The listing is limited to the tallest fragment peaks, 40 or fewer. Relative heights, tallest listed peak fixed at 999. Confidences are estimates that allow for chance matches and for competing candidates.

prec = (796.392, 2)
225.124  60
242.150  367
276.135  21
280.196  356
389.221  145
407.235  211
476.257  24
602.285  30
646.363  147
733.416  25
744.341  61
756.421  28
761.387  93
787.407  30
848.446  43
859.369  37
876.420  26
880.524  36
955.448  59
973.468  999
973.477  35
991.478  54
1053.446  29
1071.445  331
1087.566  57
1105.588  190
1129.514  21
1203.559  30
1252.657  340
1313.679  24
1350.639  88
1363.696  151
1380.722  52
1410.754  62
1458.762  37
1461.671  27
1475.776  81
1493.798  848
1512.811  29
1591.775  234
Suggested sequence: IQFK(+4)PDDGIS(ph)PER(+6) 99%
PTMs: a SILAC label on K4, phosphorylation on S10 and a heavy SILAC label on R13
Chemical formula: C60[13C]6H101[2H]4N18O25P
Theoretical neutral mass: 1590.7688 Da
Share of listed intensity explained: 73%
Ion assignments: {"225.12": "b2-NH3", "242.15": "b2", "276.14": "QF internal", "280.20": "FK(+4) internal", "389.22": "b3", "407.24": "y3", "476.26": "y4-H3PO4", "602.29": "y10(2+)", "646.36": "y6-H3PO4", "733.42": "b6", "744.34": "y6", "761.39": "y7-H3PO4", "848.45": "b7", "859.37": "y7", "876.42": "y8-H3PO4", "973.47": "y9-H3PO4", "1053.45": "y9-H2O", "1071.45": "y9", "1087.57": "b10-H3PO4", "1105.59": "y10-H3PO4", "1203.56": "y10", "1252.66": "y11-H3PO4", "1313.68": "b12-H3PO4", "1350.64": "y11", "1380.72": "y12-H3PO4", "1461.67": "y12-NH3", "1591.78": "precursor"}

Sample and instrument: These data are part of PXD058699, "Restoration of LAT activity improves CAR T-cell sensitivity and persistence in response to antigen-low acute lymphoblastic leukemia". The sample is from Homo sapiens. Digestion was done with trypsin. Source instrument: Q Exactive HF-X. The software merged each recognised isotope cluster into one peak at charge 1.